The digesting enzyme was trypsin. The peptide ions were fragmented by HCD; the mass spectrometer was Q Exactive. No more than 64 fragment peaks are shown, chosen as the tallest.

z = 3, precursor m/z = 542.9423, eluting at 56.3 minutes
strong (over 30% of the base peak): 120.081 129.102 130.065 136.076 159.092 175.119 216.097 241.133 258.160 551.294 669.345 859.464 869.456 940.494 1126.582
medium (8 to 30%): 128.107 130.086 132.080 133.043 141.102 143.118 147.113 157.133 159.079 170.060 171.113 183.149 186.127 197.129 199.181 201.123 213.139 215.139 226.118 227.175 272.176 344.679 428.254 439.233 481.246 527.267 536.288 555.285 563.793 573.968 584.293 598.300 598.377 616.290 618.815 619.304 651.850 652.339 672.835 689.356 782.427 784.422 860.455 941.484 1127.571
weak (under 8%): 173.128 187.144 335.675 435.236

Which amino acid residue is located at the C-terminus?
R = arginine.

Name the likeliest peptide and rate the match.
  WVSQWASLAANHTR (secure)

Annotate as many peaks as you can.
* 258.16 = a2
* 159.09 = imm. W
* 669.35 = y6
* 869.46 = y8
* 940.49 = y9
* 175.12 = y1
* 1126.58 = y10
* 598.30 = y5
* 527.27 = y4
* 782.43 = y7
* 555.29 = y10-NH3++
* 619.30 = y11-NH3++
* 563.79 = y10++
* 618.82 = y11-H2O++
* 435.24 = y8++